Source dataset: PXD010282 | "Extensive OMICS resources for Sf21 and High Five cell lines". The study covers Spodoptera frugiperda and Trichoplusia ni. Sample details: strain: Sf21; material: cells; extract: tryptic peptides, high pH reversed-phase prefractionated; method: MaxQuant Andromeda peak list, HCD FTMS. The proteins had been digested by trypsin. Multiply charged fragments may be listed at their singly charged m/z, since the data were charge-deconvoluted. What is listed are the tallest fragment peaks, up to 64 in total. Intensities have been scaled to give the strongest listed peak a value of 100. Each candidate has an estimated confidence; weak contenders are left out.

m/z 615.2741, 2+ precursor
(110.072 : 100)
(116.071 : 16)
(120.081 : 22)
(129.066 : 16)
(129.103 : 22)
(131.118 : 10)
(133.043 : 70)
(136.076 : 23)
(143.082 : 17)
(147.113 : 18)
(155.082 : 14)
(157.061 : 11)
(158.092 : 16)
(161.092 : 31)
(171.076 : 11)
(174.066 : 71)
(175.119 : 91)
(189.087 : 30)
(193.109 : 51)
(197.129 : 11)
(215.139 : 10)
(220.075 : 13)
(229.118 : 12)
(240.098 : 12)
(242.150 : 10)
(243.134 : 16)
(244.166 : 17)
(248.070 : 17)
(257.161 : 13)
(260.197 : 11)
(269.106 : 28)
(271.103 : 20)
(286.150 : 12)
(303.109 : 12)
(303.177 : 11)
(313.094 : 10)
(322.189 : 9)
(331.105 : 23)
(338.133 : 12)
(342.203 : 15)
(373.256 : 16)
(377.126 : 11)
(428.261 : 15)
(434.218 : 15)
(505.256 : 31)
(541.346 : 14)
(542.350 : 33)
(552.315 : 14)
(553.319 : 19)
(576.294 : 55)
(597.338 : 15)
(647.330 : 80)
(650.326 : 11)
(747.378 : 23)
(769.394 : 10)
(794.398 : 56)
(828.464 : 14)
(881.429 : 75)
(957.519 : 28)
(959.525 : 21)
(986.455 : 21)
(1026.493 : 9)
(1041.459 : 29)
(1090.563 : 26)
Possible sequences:
1. TSC[+57.0215]SFAAAMQR: near certain, 99%
Theoretical neutral mass: 1228.5329 Da
Bond coverage: 9 of 10
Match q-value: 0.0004
Order taken from the database: T1-S2
Assignments:
175.119 y1
303.177 y2
434.218 y3
505.256 y4
576.294 y5
647.330 y6
794.398 y7
881.429 y8
1041.459 y9
189.087 b2
158.092 y1-NH3
286.150 y2-NH3
171.076 b2-H2O
331.105 b3-H2O
161.092 a2
120.081 imm(F)
133.043 imm(C(cam))